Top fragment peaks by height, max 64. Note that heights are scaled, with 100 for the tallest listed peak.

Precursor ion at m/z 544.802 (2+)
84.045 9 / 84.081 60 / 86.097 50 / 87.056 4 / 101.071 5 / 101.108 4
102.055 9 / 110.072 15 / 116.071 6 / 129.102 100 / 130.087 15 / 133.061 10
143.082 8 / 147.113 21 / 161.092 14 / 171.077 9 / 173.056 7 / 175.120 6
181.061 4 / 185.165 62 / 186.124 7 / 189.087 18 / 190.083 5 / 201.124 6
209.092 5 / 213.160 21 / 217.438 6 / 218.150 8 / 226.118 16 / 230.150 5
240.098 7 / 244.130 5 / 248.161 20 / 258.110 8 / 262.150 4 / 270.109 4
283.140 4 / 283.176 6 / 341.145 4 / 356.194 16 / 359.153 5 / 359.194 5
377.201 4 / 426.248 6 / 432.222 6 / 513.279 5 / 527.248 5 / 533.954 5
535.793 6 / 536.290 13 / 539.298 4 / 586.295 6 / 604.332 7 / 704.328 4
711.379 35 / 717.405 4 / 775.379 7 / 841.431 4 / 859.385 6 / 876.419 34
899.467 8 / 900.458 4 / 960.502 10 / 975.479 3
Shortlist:
1. KDQINIETK, almost certain, 99%
Monoisotopic mass: 1087.5873 Da
Share of listed intensity explained: 49%
Bonds covered: 6 of 8
Source protein: Regulator of nonsense transcripts 2 (Upf2, A2AT37)
Residues: 653-661
Protein's organism: Mus musculus
Measured neutral mass: 1087.589 Da
Assigned peaks:
84.045 9 (imm(E-H2O)) / 84.081 60 (imm(K-NH3)) / 86.097 50 (imm(L/I)) / 87.056 4 (imm(N)) / 101.071 5 (imm(Q)) / 101.108 4 (a1)
102.055 9 (imm(E)) / 110.072 15 (?) / 116.071 6 (?) / 129.102 100 (y1-H2O) / 130.087 15 (y1-NH3) / 133.061 10 (?)
143.082 8 (?) / 147.113 21 (y1) / 161.092 14 (?) / 171.077 9 (?) / 173.056 7 (?) / 175.120 6 (?)
181.061 4 (?) / 185.165 62 (?) / 186.124 7 (?) / 189.087 18 (?) / 190.083 5 (?) / 201.124 6 (?)
209.092 5 (?) / 213.160 21 (?) / 217.438 6 (?) / 218.150 8 (?) / 226.118 16 (b2-H2O) / 230.150 5 (y2-H2O)
240.098 7 (?) / 244.130 5 (b2) / 248.161 20 (y2) / 258.110 8 (?) / 262.150 4 (?) / 270.109 4 (?)
283.140 4 (?) / 283.176 6 (?) / 341.145 4 (?) / 356.194 16 (int. QIN) / 359.153 5 (?) / 359.194 5 (y3-H2O)
377.201 4 (y3) / 426.248 6 (?) / 432.222 6 (?) / 513.279 5 (?) / 527.248 5 (?) / 533.954 5 (?)
535.793 6 (prec-H2O 2+) / 536.290 13 (prec-NH3 2+) / 539.298 4 (?) / 586.295 6 (?) / 604.332 7 (y5) / 704.328 4 (?)
711.379 35 (?) / 717.405 4 (?) / 775.379 7 (?) / 841.431 4 (?) / 859.385 6 (?) / 876.419 34 (?)
899.467 8 (?) / 900.458 4 (?) / 960.502 10 (y8) / 975.479 3 (?)

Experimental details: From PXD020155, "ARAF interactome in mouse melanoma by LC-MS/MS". Species of origin: Mus musculus. Experimental condition: strain: NRAS-mutated mouse melanoma cells; material: cultured melanoma cells; medium: HAM F-12 with 10% fetal bovine serum; extract: anti-ARAF immunoprecipitation, on-bead tryptic digest. Digestion: trypsin. Precursors were fragmented using HCD; instrument: Q Exactive HF-X.